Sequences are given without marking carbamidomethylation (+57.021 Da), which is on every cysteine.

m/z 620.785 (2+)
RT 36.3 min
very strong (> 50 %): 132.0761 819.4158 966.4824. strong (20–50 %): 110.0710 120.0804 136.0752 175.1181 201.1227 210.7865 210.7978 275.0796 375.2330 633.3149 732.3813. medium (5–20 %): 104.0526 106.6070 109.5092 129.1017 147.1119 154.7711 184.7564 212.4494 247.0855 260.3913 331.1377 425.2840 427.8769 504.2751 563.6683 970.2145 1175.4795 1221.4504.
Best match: NCFSVEESIR
Posterior probability: 0.99
Molecular formula: C51H81N15O19S
Calculated monoisotopic mass: 1239.5554 Da
Explained intensity: 52%
Bonds covered: 7 of 9
Ion assignments: 175.1181 (y(1)), 375.2330 (y(3)), 504.2751 (y(4)), 633.3149 (y(5)), 732.3813 (y(6)), 819.4158 (y(7)), 966.4824 (y(8)), 275.0796 (b(2)), 247.0855 (a(2)), 201.1227 (int SI), 120.0804 (Imm-F)

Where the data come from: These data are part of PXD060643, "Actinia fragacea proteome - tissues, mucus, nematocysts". Sample species: Actinia fragacea. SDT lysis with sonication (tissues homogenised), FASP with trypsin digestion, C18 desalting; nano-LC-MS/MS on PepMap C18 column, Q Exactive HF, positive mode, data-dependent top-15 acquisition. Conditions of this sample: extract: SDT buffer protein extract, trypsin digest. Proteins were cut into peptides with trypsin. MS used: Q Exactive HF.